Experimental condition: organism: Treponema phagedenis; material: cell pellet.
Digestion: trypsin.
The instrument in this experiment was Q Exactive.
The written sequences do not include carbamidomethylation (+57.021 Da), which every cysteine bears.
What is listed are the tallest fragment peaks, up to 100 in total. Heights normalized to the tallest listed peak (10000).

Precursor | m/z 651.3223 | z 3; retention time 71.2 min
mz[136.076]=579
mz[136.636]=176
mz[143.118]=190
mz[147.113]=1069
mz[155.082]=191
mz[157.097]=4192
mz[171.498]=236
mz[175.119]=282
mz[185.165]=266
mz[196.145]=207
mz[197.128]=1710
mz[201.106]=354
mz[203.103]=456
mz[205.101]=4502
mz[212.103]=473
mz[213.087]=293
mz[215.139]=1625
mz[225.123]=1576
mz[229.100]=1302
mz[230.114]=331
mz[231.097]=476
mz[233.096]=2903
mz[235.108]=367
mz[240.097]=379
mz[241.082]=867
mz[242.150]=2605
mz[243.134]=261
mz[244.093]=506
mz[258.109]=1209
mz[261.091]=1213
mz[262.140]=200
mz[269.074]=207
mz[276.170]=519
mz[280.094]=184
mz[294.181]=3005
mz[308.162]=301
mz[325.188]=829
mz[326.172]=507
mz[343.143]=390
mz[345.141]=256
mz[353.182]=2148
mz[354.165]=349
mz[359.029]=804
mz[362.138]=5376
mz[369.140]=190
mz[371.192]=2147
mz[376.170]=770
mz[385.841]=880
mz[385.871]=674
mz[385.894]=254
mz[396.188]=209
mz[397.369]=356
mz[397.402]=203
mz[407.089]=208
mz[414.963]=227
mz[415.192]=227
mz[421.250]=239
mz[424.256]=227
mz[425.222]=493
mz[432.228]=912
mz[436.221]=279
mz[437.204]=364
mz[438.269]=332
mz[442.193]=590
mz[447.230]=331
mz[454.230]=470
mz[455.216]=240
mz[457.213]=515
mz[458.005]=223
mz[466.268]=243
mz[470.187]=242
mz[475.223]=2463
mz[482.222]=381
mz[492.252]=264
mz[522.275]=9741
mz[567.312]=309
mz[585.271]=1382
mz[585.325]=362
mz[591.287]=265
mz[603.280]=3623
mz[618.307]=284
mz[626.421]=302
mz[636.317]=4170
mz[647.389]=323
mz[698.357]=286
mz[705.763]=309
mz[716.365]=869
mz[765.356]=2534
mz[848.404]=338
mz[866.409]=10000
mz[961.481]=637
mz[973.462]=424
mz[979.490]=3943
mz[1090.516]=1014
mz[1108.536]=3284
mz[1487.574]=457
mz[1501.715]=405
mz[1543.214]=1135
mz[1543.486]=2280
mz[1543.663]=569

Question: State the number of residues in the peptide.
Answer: Its length is 16 residues.

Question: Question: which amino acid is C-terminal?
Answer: It is lysine (K).

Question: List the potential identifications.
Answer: TMEIQLQELTENPMFK
How sure: 99%

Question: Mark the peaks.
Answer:
147.113 y1
197.128 internal LT-H2O
201.106 internal PM-CO
203.103 internal TE-CO
205.101 a2
212.103 internal NP
213.087 internal TE-H2O
215.139 internal LT
225.123 internal EI-H2O
229.100 internal PM
230.114 internal QE-CO
231.097 internal TE
233.096 b2
240.097 internal QE-H2O
242.150 internal IQ
243.134 internal EI
244.093 internal EN
258.109 internal QE
261.091 internal ME
276.170 y2-H2O
294.181 y2
343.143 internal NPM
345.141 internal TEN
353.182 internal EIQ-H2O
362.138 b3
371.192 internal EIQ
376.170 internal PMF
425.222 y3
442.193 internal TENP
447.230 a4
457.213 b4-H2O
475.223 b4
522.275 y4
585.271 b5-H2O
603.280 b5
636.317 y5
698.357 b6-H2O
716.365 b6
765.356 y6
848.404 y7-H2O
866.409 y7
961.481 y8-H2O
973.462 b8
979.490 y8
1090.516 y9-H2O
1108.536 y9

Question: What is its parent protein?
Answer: IrrE N-terminal-like domain-containing protein (TPHV1_30112, A0A0B7GXA6, Treponema phagedenis), residues 48 to 63; it is shared, with other genes numbering 1.

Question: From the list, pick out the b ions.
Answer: b2, b3, b4, b5, b6 and b8.